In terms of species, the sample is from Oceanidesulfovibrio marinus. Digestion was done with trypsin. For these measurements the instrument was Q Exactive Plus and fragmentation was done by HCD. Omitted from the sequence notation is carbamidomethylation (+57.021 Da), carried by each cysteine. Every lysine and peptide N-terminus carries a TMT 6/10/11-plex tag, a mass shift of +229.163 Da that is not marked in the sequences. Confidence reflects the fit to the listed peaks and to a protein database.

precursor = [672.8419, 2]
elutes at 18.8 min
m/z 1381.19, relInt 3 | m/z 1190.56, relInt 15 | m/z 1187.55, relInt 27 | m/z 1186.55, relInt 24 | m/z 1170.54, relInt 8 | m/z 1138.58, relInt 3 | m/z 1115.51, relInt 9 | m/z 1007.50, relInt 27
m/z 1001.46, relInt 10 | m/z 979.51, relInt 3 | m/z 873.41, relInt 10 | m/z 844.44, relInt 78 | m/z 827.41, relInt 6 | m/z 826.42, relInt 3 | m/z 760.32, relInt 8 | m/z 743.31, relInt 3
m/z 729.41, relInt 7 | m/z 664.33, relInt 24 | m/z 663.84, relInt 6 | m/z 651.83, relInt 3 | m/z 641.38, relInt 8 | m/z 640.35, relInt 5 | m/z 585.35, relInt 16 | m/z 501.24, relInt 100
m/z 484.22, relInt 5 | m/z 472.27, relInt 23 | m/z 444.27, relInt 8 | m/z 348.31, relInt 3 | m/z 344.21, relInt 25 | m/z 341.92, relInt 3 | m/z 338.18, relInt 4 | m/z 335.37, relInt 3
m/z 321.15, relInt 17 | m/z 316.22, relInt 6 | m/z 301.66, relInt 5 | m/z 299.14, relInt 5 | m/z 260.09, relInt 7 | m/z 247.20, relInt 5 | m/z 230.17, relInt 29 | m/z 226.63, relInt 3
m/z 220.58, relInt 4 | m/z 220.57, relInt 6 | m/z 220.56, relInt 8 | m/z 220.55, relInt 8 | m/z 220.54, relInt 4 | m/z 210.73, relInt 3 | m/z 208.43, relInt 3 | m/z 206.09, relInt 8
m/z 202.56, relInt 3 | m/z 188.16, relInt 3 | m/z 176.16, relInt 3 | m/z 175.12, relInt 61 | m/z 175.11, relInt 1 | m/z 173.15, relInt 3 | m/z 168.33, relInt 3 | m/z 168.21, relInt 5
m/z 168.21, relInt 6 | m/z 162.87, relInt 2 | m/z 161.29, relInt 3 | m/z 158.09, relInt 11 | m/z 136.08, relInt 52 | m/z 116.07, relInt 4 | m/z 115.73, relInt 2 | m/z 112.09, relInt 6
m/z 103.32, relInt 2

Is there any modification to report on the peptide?
The answer is no.

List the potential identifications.
NQLSGDYYR
Chance of being right: 99%
Alternatives: none in contention

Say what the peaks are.
112.09 is imm. R-NH3, 136.08 is imm. Y, 158.09 is y1-NH3+, 175.12 is y1+, 230.17 is cleaved tag, 260.09 is SGD internal, 316.22 is a1+, 321.15 is y2-NH3+, 338.18 is y2+, 344.21 is b1+, 444.27 is a2+, 472.27 is b2+, 484.22 is y3-NH3+, 501.24 is y3+, 585.35 is b3+, 663.84 is precursor-H2O++, 664.33 is precursor-NH3++, 729.41 is b5+, 760.32 is y6+, 826.42 is b6-H2O+, 827.41 is b6-NH3+, 844.44 is b6+, 873.41 is y7+, 979.51 is a7+, 1001.46 is y8+, 1007.50 is b7+